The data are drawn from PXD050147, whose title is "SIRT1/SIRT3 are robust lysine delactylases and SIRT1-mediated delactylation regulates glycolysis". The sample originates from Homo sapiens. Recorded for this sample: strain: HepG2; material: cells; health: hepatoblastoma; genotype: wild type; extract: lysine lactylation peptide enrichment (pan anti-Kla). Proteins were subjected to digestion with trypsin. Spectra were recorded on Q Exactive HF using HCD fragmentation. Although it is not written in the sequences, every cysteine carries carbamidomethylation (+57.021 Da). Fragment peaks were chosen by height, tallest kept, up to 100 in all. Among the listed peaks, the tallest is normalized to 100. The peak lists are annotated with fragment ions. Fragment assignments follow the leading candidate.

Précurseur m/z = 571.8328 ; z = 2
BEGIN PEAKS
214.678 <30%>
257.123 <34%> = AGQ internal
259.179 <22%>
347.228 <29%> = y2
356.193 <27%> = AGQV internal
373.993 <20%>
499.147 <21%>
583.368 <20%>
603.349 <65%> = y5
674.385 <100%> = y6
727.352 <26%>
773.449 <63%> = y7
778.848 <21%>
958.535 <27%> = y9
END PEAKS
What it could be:
1. IAGQVAAANK(+72.02)K: 0.60
2. IAGQVAAANKK(+72.02): 0.25
Positional isomers that this scan does not fully resolve.
Protein's organism: Homo sapiens